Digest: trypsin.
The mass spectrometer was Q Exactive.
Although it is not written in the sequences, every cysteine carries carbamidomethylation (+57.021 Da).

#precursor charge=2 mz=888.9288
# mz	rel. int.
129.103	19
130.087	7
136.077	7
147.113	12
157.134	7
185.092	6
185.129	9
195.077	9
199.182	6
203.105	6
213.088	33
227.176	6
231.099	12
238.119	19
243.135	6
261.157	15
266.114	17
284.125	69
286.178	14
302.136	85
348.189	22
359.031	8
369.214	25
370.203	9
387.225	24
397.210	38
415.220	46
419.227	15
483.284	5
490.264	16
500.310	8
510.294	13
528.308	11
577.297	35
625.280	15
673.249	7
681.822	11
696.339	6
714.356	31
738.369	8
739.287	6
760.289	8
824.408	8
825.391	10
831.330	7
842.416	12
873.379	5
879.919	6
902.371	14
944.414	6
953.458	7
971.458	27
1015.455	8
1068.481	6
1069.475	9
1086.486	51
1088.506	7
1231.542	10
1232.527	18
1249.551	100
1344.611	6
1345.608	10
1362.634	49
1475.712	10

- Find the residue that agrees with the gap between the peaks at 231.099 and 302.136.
  For a gap of 71.037, the match is alanine (A), with residue mass 71.037.

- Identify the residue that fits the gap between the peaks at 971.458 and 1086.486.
  That is a gap of 115.028, so it matches aspartate (D) (residue mass 115.027).

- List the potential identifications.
  * ETALLYDEQHSAASNK (firm)

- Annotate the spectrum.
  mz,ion
1249.551,y11
302.136,b3
284.125,b3-H2O
1086.486,y10
1362.634,y12
415.220,b4
397.210,b4-H2O
577.297,y6
213.088,b2-H2O
714.356,y7
971.458,y9
387.225,a4
348.189,y3
129.103,y1-H2O
1232.527,y11-NH3
490.264,y5
625.280,y11++
419.227,y4
261.157,y2
286.178,internal-TAL
510.294,b5-H2O
842.416,y8
231.099,b2
147.113,y1
681.822,y12++
528.308,b5
1345.608,y12-NH3
825.391,y8-NH3
1475.712,y13
1231.542,y11-H2O
185.129,internal-AL
500.310,a5
738.369,y13++
824.408,y15++
130.087,y1-NH3
136.077,imm. Y
157.134,internal-AL-CO
1068.481,y10-H2O
199.182,internal-LL-CO
203.105,a2
879.919,p-H2O++
696.339,y7-H2O
227.176,internal-LL

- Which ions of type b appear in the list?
  b2, b3, b4 and b5.

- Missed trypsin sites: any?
  The peptide contains none.

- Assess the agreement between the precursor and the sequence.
  m/z (calc) = 888.9236; error = +5.9 ppm.